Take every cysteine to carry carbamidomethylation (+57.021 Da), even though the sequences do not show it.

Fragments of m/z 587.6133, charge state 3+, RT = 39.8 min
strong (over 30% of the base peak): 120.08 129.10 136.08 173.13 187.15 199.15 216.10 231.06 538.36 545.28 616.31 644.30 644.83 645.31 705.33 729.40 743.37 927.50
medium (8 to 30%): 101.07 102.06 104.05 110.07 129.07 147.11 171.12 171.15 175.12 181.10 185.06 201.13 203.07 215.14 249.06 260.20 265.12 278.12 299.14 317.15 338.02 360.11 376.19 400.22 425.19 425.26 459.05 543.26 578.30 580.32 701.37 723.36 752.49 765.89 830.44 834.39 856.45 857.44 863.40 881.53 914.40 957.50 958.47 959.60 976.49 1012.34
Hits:
1. DDEIYRDEAAALHDK (confidence 90%)
Modified residues: none
Chemical formula: C74H113N21O29
Precursor error: +9.5 ppm
Matched intensity: 22%
Backbone bonds with an ion: 4 of 14
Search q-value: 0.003
Peak labels: 102.06 [imm E] | 110.07 [imm H] | 129.10 [y(1)-H2O+] | 136.08 [imm Y] | 147.11 [y(1)+] | 203.07 [a(2)+] | 231.06 [b(2)+] | 360.11 [b(3)+] | 644.83 [y(11)++] | 701.37 [y(12)++] | 765.89 [y(13)++]

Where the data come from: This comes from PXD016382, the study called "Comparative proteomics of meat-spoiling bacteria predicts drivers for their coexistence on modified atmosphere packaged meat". Sample conditions: material: bacterial cells; medium: meat simulation medium; time: exponential growth phase. Proteins were digested with trypsin. Fragmentation was carried out by HCD, with Q Exactive HF-X as the instrument.